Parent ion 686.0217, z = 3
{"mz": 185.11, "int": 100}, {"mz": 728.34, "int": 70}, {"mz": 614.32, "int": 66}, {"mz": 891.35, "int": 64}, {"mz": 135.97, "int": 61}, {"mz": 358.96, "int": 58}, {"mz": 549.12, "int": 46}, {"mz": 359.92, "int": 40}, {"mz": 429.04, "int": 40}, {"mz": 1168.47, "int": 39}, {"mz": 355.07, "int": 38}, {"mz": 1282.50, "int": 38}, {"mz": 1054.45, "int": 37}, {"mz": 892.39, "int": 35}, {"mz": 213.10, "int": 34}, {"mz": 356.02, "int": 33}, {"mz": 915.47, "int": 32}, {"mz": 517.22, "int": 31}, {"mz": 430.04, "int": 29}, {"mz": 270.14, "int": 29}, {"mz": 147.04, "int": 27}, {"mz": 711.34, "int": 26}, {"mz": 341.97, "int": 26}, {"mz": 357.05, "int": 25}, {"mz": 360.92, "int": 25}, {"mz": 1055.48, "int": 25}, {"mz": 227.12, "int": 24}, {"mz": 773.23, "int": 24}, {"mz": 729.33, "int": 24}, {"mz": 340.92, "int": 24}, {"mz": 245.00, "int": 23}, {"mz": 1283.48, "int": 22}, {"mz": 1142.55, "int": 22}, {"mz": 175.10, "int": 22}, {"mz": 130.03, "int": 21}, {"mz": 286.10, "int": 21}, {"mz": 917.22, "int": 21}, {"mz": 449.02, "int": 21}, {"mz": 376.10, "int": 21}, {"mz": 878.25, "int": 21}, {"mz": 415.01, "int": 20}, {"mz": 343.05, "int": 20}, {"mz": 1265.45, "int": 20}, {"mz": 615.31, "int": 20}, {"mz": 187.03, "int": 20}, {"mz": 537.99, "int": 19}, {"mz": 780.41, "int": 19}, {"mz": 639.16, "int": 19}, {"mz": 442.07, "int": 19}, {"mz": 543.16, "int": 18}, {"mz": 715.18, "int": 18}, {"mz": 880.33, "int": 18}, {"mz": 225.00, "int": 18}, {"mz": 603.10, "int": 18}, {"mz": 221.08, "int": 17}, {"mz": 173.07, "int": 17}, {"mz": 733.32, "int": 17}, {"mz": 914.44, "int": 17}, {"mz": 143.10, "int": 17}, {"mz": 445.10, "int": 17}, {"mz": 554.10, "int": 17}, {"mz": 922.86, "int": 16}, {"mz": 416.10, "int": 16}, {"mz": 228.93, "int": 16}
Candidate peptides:
1. VIGIDEFNNYYNPTLKR - 99%
PTMs: none; Calculated monoisotopic mass: 2055.0425 Da; Precursor error: +0.4 ppm; Bonds covered: 11 of 16; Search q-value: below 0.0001; Species: Trichodesmium erythraeum; Neutral mass: 2055.043 Da; Stretches of unproven order: V1-I2, I4-E6, T14-K16
Assignments: 175.10 (y1 +R), 517.22 (y4 +TLK), 614.32 (y5 +P), 728.34 (y6 +N), 891.35 (y7 +Y), 1054.45 (y8 +Y), 1168.47 (y9 +N), 1282.50 (y10 +N), 715.18 (y11++ +F), 922.86 (y15++), 213.10 (b2 +VI), 270.14 (b3 +G), 445.10 (b8++), 286.10 (y2-NH3), 711.34 (y6-NH3), 185.11 (a2), 135.97 (immonium Y), 615.31 (y5 M+1), 729.33 (y6 M+1), 892.39 (y7 M+1), 1055.48 (y8 M+1), 1283.48 (y10 M+1)

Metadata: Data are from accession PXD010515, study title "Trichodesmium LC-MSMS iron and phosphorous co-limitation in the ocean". Sample origin: Trichodesmium erythraeum IMS101. Sample details: strain: IMS101. The digestion used trypsin. Instrument = Orbitrap Fusion. Expect fragment mass errors of up to 0.5 m/z.